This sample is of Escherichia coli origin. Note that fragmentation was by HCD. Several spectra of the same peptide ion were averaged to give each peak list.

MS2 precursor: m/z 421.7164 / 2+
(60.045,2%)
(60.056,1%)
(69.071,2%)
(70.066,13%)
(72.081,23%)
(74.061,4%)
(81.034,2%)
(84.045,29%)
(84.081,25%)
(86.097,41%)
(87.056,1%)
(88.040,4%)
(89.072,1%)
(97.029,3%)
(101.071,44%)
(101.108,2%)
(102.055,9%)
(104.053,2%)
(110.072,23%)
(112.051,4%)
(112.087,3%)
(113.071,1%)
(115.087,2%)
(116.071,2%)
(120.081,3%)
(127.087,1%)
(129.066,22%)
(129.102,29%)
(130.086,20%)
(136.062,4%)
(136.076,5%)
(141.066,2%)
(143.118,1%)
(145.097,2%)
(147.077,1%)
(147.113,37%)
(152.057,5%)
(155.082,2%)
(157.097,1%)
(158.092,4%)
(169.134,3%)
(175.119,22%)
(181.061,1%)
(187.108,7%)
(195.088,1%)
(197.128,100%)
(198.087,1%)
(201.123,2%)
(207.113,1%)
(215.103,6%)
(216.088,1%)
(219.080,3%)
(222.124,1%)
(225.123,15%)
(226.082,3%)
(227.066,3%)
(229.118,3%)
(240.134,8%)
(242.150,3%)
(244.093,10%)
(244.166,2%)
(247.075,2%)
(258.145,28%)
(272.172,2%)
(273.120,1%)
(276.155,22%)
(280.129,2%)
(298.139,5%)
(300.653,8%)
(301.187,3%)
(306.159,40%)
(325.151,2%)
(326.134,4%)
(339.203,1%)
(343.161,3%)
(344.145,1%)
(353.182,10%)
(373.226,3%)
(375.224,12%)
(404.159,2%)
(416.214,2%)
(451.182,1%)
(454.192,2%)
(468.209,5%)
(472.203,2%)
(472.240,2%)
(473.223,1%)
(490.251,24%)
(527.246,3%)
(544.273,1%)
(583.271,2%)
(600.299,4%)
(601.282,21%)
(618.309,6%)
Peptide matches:
1) E[Glu->pyro-Glu]IQDVEK (confidence 0.99)
Formula: C36H59N9O14
Calculated monoisotopic mass: 841.4181 Da
Bond coverage: 5 of 6
Species: Escherichia coli
Residues the ladder does not order: E1-I2
Fragment ions: 72.081 (immonium V), 84.045 (a1), 84.081 (immonium K-17), 86.097 (immonium L/I), 88.040 (immonium D), 101.071 (immonium Q), 101.108 (immonium K), 102.055 (immonium E), 129.102 (y1-18), 130.086 (y1-17), 147.113 (y1), 187.108 (internal DV-28), 197.128 (a2), 201.123 (internal VE-28), 207.113 (b2-18), 215.103 (internal DV), 225.123 (b2), 229.118 (internal VE), 242.150 (internal IQ), 244.093 (internal QD), 258.145 (y2-18), 276.155 (y2), 300.653 (y5-18^2), 326.134 (internal DVE-18), 343.161 (internal QDV), 344.145 (internal DVE), 353.182 (b3), 375.224 (y3), 451.182 (b4-17), 468.209 (b4), 472.203 (internal QDVE), 472.240 (y4-18), 473.223 (y4-17), 490.251 (y4), 600.299 (y5-18), 601.282 (y5-17), 618.309 (y5)